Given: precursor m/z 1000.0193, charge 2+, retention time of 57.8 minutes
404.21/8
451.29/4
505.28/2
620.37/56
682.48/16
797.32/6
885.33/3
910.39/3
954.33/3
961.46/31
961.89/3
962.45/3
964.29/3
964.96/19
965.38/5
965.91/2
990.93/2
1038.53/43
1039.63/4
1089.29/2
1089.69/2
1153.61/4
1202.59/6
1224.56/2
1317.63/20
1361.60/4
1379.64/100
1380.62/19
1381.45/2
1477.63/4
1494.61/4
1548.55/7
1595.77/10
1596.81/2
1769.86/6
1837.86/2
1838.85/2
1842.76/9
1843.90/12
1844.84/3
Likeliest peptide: (+304.21)-VTDPEDGAIDC(+57.02)AK(+304.21) [99%]
Precursor error: +0.8 ppm
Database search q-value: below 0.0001
From protein: Cytochrome (KY5_6931, A0A291QJP6)
Position in protein: 611-623
Organism: Streptomyces formicae
Neutral mass: 1998.024 Da
Stretches of unproven order: P4-E5, G7-A8, C11-A12
Peak assignments:
y10 1379.64
b3 620.37
y7 1038.53
b6 961.46
b10 1317.63
y10 isotope 1380.62
y3 682.48
y12 1595.77
b1 404.21
b12 1548.55
b9 1202.59
y4 797.32
y11 1494.61
y10-H2O 1361.60
y1 451.29
y7 isotope 1039.63
y8 1153.61
y5 910.39
p-H2O^2+ 990.93
y12 isotope 1596.81
b8 1089.69

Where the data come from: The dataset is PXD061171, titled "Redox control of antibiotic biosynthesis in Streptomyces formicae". Sample species: Streptomyces formicae. Experimental condition: material: whole-cell biomass; medium: SFM agar; time: 5 days growth. For digestion, trypsin was used. Which instrument and fragmentation? Orbitrap Eclipse and CID. Fragment tolerance: 0.5 m/z.